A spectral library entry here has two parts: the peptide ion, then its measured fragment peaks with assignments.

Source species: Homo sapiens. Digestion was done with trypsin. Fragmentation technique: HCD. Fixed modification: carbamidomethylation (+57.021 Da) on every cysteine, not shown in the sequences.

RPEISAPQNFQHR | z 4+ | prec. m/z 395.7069
x=110.071 y=6 immonium H; x=115.087 y=7; x=120.081 y=14 immonium F; x=129.102 y=20; x=130.086 y=3;
x=131.081 y=9 SA-CO internal; x=136.075 y=3; x=147.112 y=8; x=159.076 y=5 SA internal; x=173.128 y=30 IS-CO internal;
x=175.118 y=21 y1; x=185.056 y=8; x=187.144 y=6; x=195.112 y=6; x=197.128 y=7;
x=198.123 y=5 PQ-CO internal; x=201.123 y=8 IS internal; x=203.065 y=6; x=215.138 y=3; x=225.122 y=4;
x=226.118 y=17 PQ internal; x=231.060 y=6; x=243.145 y=5; x=246.181 y=5; x=254.161 y=28 b2;
x=303.815 y=5; x=305.991 y=3; x=306.157 y=3; x=309.490 y=16 y7^3; x=312.178 y=10 y2;
x=340.160 y=6 PQN internal; x=347.227 y=10; x=355.207 y=3 a3; x=365.192 y=17 b3-H2O; x=383.203 y=64 b3;
x=400.255 y=19; x=406.193 y=9; x=406.694 y=16 y6-NH3^2; x=415.206 y=6 y6^2; x=426.216 y=10;
x=440.234 y=11 y3; x=446.213 y=16; x=446.296 y=11; x=452.221 y=5; x=455.219 y=7 y7-NH3^2;
x=463.277 y=6; x=463.732 y=100 y7^2; x=468.290 y=7 a4; x=493.779 y=7; x=496.287 y=18 b4;
x=499.748 y=21; x=549.308 y=5; x=559.382 y=12; x=565.308 y=39 b5-H2O; x=583.318 y=20 b5;
x=587.303 y=28 y4; x=626.356 y=10 a6; x=654.351 y=9 b6; x=684.318 y=6 y5-NH3; x=701.345 y=41 y5;
x=812.382 y=6 y6-NH3; x=829.402 y=18 y6; x=840.372 y=7; x=926.457 y=7 y7
Posterior probability: 0.99